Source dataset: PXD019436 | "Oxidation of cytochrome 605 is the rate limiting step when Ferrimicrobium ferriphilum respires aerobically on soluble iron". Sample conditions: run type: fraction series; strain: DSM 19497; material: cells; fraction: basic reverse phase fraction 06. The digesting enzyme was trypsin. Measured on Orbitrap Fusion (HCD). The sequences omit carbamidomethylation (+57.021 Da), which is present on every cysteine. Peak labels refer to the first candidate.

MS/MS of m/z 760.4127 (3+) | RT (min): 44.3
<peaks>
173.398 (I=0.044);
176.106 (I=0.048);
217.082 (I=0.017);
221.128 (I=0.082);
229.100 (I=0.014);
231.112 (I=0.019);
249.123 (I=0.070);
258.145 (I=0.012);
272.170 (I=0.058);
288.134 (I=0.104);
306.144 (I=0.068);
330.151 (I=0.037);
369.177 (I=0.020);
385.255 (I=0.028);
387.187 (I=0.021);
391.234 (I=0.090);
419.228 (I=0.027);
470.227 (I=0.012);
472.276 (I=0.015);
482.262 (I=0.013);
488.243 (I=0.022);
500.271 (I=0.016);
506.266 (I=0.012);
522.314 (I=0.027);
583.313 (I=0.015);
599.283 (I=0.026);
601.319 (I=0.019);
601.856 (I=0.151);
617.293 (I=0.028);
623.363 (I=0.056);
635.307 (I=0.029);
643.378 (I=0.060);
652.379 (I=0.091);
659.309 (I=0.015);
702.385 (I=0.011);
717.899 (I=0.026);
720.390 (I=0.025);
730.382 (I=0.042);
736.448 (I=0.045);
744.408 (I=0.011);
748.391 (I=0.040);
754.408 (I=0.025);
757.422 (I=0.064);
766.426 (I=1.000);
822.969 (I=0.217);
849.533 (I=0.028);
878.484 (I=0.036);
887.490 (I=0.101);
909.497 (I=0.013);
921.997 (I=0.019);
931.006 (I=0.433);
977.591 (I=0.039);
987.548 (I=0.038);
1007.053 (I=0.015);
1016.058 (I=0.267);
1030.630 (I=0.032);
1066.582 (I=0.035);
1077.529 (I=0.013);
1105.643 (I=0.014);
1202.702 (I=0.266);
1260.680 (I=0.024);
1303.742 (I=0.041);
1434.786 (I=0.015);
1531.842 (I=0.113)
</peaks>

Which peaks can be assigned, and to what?
272.170 (y2); 385.255 (y3); 522.314 (y4); 623.363 (y5); 736.448 (y6); 849.533 (y7); 977.591 (y8); 1105.643 (y9); 1202.702 (y10); 601.856 (y10²⁺); 1303.742 (y11); 652.379 (y11²⁺); 1434.786 (y12); 717.899 (y12²⁺); 1531.842 (y13); 766.426 (y13²⁺); 822.969 (y14²⁺); 887.490 (y15²⁺); 931.006 (y16²⁺); 987.548 (y17²⁺); 1016.058 (y18²⁺); 1066.582 (y19²⁺); 249.123 (b2); 306.144 (b3); 419.228 (b4); 506.266 (b5); 635.307 (b6); 748.391 (b7); 1077.529 (b10); 643.378 (y11-H2O²⁺); 757.422 (y13-H2O²⁺); 878.484 (y15-H2O²⁺); 921.997 (y16-H2O²⁺); 1007.053 (y18-H2O²⁺); 231.112 (b2-H2O); 288.134 (b3-H2O); 617.293 (b6-H2O); 730.382 (b7-H2O); 221.128 (a2); 391.234 (a4); 720.390 (a7); 754.408 (precursor-H2O³⁺); 217.082 (int(SE)); 229.100 (int(PM)); 258.145 (int(GLS)); 330.151 (int(PMT)); 387.187 (int(GLSE))

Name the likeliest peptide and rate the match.
FTGLSELPMTPQQLLTHLPR
Match confidence: high, 99%

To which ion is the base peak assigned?
The annotation at m/z 766.426 is y13²⁺, which stands for the last 13 residues (PMTPQQLLTHLPR), charge 2+.

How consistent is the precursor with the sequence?
That is an error of +0.8 ppm, since the calculated m/z is 760.4121.